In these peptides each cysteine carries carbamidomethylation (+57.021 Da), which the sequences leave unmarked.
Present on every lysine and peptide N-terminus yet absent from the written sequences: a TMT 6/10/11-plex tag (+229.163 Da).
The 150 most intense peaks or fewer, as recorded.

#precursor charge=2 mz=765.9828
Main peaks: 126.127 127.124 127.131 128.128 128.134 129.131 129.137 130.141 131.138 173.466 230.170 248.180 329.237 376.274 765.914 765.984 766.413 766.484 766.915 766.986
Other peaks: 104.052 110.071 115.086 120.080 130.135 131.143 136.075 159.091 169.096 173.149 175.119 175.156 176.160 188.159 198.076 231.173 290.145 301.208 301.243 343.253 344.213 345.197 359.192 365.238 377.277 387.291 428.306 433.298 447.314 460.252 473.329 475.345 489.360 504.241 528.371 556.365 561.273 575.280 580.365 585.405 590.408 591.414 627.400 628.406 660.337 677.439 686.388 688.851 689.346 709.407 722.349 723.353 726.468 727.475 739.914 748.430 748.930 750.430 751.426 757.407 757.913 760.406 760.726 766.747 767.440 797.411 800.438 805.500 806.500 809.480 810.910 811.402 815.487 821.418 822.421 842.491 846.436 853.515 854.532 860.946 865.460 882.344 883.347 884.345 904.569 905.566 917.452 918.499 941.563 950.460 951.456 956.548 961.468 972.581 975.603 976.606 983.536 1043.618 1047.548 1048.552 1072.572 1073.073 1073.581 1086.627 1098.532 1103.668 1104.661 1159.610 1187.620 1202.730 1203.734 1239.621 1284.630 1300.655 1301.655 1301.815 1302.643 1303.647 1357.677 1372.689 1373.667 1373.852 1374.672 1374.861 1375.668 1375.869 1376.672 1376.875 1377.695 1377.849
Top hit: VVQAVQSTLK (confident, 99%)
Monoisotopic mass: 1529.9547 Da | Mass error: -2.4 ppm | Explained intensity: 53% | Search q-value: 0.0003 | From protein: Uncharacterized protein (CTHT_0007400, G0RYP3) | Protein positions: 883-892 | Organism: Chaetomium thermophilum | Neutral mass: 1529.951 Da | Order taken from the database: none
Fragment ions: 765.984 prec++; 766.484 prec++ isotope; 230.170 cleaved tag; 131.138 tag reporter; 130.141 tag reporter; 129.137 tag reporter; 128.128 tag reporter; 766.986 prec++ 2nd isotope; 128.134 tag reporter; 127.131 tag reporter; 129.131 tag reporter; 127.124 tag reporter; 126.127 tag reporter; 376.274 y1; 329.237 b1; 627.400 b4; 1202.730 y9; 428.306 b2; 556.365 b3; 975.603 y7; 726.468 b5; 1103.668 y8; 1203.734 y9 isotope; 805.500 y5; 301.243 a1; 489.360 y2; 231.173 cleaved tag isotope; 904.569 y6; 677.439 y4; 854.532 b6; 941.563 b7; 590.408 y3; 130.135 tag reporter; 905.566 y6 isotope; 528.371 a3; 976.606 y7 isotope; 377.277 y1 isotope; 628.406 b4 isotope; 806.500 y5 isotope; 1086.627 y8-NH3; 727.475 b5 isotope; 131.143 tag reporter; 591.414 y3 isotope

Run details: The sample was taken from Thermochaetoides thermophila. The proteins had been digested by trypsin. Fragmentation was carried out by HCD, with Q Exactive Plus as the instrument.